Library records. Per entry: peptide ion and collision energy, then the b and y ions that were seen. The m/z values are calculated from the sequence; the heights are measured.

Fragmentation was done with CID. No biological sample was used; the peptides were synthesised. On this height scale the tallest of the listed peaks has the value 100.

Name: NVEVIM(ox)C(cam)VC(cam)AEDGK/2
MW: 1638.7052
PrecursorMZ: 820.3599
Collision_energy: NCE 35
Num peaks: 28
319.161 24 y3
343.161 27 b3
389.674 5 y7^2
442.230 35 b4
448.204 24 y4
469.689 3 y8^2
519.241 41 y5
543.207 32 y9^2
555.314 27 b5
599.749 8 y10^2
649.283 8 y11^2
679.272 100 y6
702.349 30 b6
713.804 73 y12^2
763.338 22 y13^2
778.340 38 y7
862.380 19 b7
938.371 54 y8
961.448 57 b8
1085.406 92 y9
1121.479 22 b9
1192.516 22 b10
1198.490 92 y10
1297.558 51 y11
1321.558 41 b11
1426.601 24 y12
1436.585 19 b12
1493.607 5 b13

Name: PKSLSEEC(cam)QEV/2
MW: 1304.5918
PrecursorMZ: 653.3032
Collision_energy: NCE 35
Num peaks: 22
226.155 14 b2
247.129 2 y2
313.187 4 b3
375.187 5 y3
426.271 19 b4
466.213 5 b8^2
513.303 19 b5
530.242 16 b9^2
535.218 19 y4
594.764 100 b10^2
604.777 14 y10^2
642.346 28 b6
664.261 3 y5
771.388 40 b7
793.303 5 y6
880.335 17 y7
931.419 27 b8
993.419 5 y8
1059.478 43 b9
1080.451 15 y9
1188.520 4 b10
1208.546 3 y10

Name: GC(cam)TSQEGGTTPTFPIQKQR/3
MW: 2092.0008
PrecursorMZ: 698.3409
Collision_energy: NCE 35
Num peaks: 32
218.059 4 b2
319.107 4 b3
385.238 16 y6^2
406.139 2 b4
431.272 3 y3
458.772 4 y7^2
509.296 3 y8^2
534.198 6 b5
557.822 30 y9^2
559.331 6 y4
608.346 16 y10^2
658.870 10 y11^2
663.240 12 b6
672.415 7 y5
687.380 28 y12^2
715.891 43 y13^2
720.262 3 b7
769.468 4 y6
777.283 6 b8
780.412 60 y14^2
844.442 36 y15^2
878.331 4 b9
887.958 61 y16^2
916.536 6 y7
938.482 100 y17^2
959.952 2 b18^2
979.379 2 b10
1017.584 1 y8
1018.497 1 y18^2
1076.431 2 b11
1114.637 3 y9
1324.547 2 b13

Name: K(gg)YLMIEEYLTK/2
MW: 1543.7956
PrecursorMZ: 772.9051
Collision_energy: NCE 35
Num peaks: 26
248.160 4 y2
361.245 7 y3
382.212 1 b5^2
406.208 26 b2
448.242 1 y7^2
511.255 2 b7^2
519.293 49 b3
524.308 16 y4
570.305 4 y9^2
592.786 2 b8^2
649.328 2 b9^2
650.333 28 b4
651.836 9 y10^2
653.350 14 y5
699.852 5 b10^2
763.417 27 b5
782.393 29 y6
892.460 10 b6
895.477 45 y7
1021.502 10 b7
1026.518 88 y8
1139.602 100 y9
1184.566 7 b8
1297.650 10 b9
1302.665 11 y10
1398.697 7 b10

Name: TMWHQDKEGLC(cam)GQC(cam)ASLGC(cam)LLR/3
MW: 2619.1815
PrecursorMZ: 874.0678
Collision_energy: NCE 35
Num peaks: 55
288.203 8 y2
342.650 3 b5^2
366.215 5 y6^2
400.163 3 b6^2
401.287 11 y3
409.731 3 y7^2
419.175 5 b3
445.250 5 y8^2
464.211 5 b7^2
525.265 11 y9^2
528.732 11 b8^2
556.234 30 b4
557.243 14 b9^2
561.318 14 y4
589.294 8 y10^2
613.785 27 b10^2
617.805 16 y11^2
618.339 81 y5
684.292 27 b5
693.800 32 b11^2
697.820 16 y12^2
722.311 22 b12^2
731.423 57 y6
754.363 11 y13^2
782.873 24 y14^2
786.340 59 b13^2
799.319 54 b6
818.455 89 y7
847.395 38 y15^2
866.355 24 b14^2
889.492 62 y8
901.874 32 b15^2
911.442 32 y16^2
927.414 19 b7
945.390 24 b16^2
968.956 62 y17^2
1001.932 32 b17^2
1030.443 27 b18^2
1032.985 76 y18^2
1049.523 84 y9
1056.457 8 b8
1101.514 100 y19^2
1110.458 27 b19^2
1113.478 14 b9
1167.000 16 b20^2
1177.582 19 y10
1194.554 54 y20^2
1223.542 41 b21^2
1226.562 32 b10
1234.603 54 y11
1260.074 8 y21^2
1386.593 11 b11
1394.634 19 y12
1443.614 8 b12
1571.673 16 b13

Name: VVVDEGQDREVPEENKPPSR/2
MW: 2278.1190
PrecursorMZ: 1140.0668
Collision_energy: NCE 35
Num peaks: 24
456.257 13 y4
584.352 4 y5
698.394 13 y6
719.376 40 y12^2
776.889 2 y13^2
827.437 21 y7
842.389 3 b8
869.429 37 y15^2
933.951 100 y16^2
956.480 1 y8
960.969 1 b17^2
991.464 4 y17^2
998.490 2 b9
1040.998 2 y18^2
1053.532 28 y9
1127.533 6 b10
1152.601 6 y10
1226.601 12 b11
1281.643 6 y11
1437.745 5 y12
1452.697 14 b13
1581.739 10 b14
1695.782 4 b15
1823.877 13 b16

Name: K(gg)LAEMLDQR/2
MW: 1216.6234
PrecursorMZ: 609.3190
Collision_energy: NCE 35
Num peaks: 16
175.119 2 y1
303.178 69 y2
356.229 30 b2
418.204 16 y3
427.266 29 b3
488.250 3 y8^2
531.289 17 y4
556.309 20 b4
662.329 29 y5
687.349 11 b5
791.372 37 y6
800.433 16 b6
862.409 100 y7
915.460 63 b7
975.493 8 y8
1043.519 4 b8

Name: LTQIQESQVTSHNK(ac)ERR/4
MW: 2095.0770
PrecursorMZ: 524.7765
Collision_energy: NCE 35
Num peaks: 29
166.114 2 y2^2
215.139 10 b2
315.688 2 y4^2
331.220 2 y2
343.198 4 b3
372.709 1 y5^2
390.211 4 y9^3
432.897 2 y10^3
441.239 3 y6^2
456.282 8 b4
461.908 14 y11^3
484.755 5 y7^2
504.922 14 y12^3
535.279 37 y8^2
547.608 17 y13^3
584.340 18 b5
585.303 67 y14^3
627.989 100 y15^3
630.368 1 y4
641.329 2 b16^3
648.842 17 y10^2
661.672 55 y16^3
692.358 12 y11^2
713.383 3 b6
756.879 16 y12^2
820.909 13 y13^2
877.451 6 y14^2
883.439 2 b15^2
928.473 2 b8

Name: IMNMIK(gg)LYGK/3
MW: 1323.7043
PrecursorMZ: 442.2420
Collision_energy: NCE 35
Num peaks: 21
147.113 6 y1
204.134 16 y2
240.644 2 y4^2
245.132 15 b2
359.175 20 b3
361.713 44 y5^2
367.198 35 y3
418.255 19 y6^2
423.222 71 b6^2
480.282 53 y4
483.776 14 y7^2
490.215 25 b4
540.797 74 y8^2
561.296 4 b8^2
589.807 4 b9^2
603.299 22 b5
606.317 100 y9^2
722.420 24 y5
835.504 6 y6
845.437 4 b6
958.521 1 b7

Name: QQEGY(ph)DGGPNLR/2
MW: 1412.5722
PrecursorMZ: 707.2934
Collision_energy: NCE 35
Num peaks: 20
257.124 3 b2
288.203 6 y2
386.167 3 b3
402.246 4 y3
443.188 1 b4
499.299 30 y4
514.714 11 y9^2
556.320 53 y5
579.235 28 y10^2
613.342 25 y6
643.264 100 y11^2
686.218 17 b5
728.369 85 y7
801.245 10 b6
858.267 3 b7
971.398 11 y8
1012.341 2 b9
1028.420 35 y9
1157.462 5 y10
1239.468 5 b11